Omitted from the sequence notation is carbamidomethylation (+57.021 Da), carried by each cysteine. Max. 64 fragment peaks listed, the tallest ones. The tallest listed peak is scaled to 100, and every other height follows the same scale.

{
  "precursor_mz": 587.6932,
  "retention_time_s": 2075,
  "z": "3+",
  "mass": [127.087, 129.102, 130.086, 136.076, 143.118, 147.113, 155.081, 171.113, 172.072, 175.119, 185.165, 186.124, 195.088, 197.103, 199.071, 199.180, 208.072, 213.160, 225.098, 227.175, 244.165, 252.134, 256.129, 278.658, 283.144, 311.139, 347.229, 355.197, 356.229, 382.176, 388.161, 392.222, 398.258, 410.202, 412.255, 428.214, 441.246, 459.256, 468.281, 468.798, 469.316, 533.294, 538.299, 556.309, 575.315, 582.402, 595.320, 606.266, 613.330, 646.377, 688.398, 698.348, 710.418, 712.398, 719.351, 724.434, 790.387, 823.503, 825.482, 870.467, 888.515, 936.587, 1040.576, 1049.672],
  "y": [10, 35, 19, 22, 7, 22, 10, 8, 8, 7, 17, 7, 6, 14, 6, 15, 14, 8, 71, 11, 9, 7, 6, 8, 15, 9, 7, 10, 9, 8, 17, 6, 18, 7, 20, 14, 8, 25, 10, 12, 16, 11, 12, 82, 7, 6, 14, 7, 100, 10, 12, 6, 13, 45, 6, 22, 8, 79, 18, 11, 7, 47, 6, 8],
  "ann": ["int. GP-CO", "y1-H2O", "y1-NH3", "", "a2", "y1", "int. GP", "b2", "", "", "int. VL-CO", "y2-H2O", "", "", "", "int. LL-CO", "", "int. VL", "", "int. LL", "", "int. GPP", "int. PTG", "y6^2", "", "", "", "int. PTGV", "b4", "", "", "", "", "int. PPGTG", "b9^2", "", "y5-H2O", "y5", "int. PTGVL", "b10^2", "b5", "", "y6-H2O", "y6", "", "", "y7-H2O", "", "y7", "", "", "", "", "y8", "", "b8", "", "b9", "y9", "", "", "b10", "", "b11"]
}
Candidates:
* LGGKIPTGVLLVGPPGTGK (99%)
Modifications: none | Formula: C81H141N21O22 | Theoretical neutral mass: 1760.0560 Da | Mass error: +1.0 ppm | Intensity explained: 67% | Bond coverage: 11 of 18 | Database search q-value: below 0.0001 | Species: Aliivibrio salmonicida | Order taken from the database: L1-G2, G3-K4, P6-G8, P15-G18
Likely co-fragmented peptide: SHYFALAVSHLADSIK/3 at m/z 586.98, with 225.098 is b2, 347.229 is y3, 388.161 is b3, 533.294 is y5, 606.266 is b5, 646.377 is y6, 719.351 is b6, 790.387 is b7, 870.467 is y8, 1040.576 is y10

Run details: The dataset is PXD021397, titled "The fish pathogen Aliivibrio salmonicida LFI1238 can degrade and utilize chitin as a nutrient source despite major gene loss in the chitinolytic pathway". Species: Aliivibrio salmonicida LFI1238. Experimental condition: strain: LFI1238; medium: minimal medium with 1% beta-chitin as sole carbon source; time: mid-exponential phase. Peptides were produced with trypsin as the protease. Setup: Q Exactive, HCD.